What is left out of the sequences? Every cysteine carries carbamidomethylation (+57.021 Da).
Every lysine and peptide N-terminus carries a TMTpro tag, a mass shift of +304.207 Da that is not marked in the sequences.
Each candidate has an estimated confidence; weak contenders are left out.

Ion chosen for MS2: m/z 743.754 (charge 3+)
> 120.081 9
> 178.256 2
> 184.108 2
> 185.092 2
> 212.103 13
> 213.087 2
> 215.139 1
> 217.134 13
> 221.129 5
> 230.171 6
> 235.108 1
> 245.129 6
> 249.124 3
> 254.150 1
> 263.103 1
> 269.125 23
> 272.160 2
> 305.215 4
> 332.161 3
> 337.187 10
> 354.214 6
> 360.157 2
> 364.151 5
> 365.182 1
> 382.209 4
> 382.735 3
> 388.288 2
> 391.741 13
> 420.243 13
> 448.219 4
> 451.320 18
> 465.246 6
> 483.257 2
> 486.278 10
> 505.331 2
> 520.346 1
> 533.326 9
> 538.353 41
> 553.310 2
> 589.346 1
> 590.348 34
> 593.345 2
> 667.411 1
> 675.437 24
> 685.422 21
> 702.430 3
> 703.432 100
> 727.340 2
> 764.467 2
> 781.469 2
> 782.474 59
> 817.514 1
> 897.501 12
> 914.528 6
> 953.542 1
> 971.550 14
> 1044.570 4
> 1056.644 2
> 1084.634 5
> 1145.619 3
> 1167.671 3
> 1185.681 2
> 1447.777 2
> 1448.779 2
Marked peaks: y1 at 451.320; y2 at 538.353; y3 at 685.422; y4 at 782.474; y4++ at 391.741; y5 at 897.501; y6 at 1044.570; y7 at 1145.619; b1 at 420.243; b2 at 533.326; b3 at 590.348; b4 at 703.432; b6 at 914.528; b7 at 971.550; b8 at 1084.634; b9 at 1185.681; b11 at 1447.777; y2-H2O at 520.346; y3-H2O at 667.411; y4-H2O at 764.467; y4-H2O++ at 382.735; b7-H2O at 953.542; b9-H2O at 1167.671; a2 at 505.331; a4 at 675.437; a8 at 1056.644; internal PN-CO at 184.108; internal DP-CO at 185.092; internal PN at 212.103; internal DP at 213.087; internal LT at 215.139; internal PF-CO at 217.134; internal TF-CO at 221.129; internal FS at 235.108; internal PF at 245.129; internal TF at 249.124; internal GLT-H2O at 254.150; internal FD at 263.103; internal PNG at 269.125; internal GLT at 272.160; internal PFS at 332.161; internal FDP at 360.157; internal TFD at 364.151; internal GLPN at 382.209; internal PNGLT at 483.257; imm F at 120.081; tag ion at 305.215; b11 M+1 at 1448.779
Call: DIGLPNGLTFDPFSK
Conf.: 99%
Mods: only the fixed ones | Elemental formula: C91[13C]14H163N19[15N]4O29 | Monoisotopic mass: 2228.2338 Da | Intensity explained: 89% | Bonds covered: 13 of 14 | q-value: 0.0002 | Observed mass: 2228.240 Da | Order not shown by the fragments: P5-N6

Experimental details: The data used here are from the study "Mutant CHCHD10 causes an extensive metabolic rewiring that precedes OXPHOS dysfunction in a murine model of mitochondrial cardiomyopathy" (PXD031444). Organism(s): Mus musculus. Recorded for this sample: material: heart. Protease for the digest: trypsin. Tandem mass spectra were obtained on Orbitrap Fusion Lumos by means of HCD fragmentation.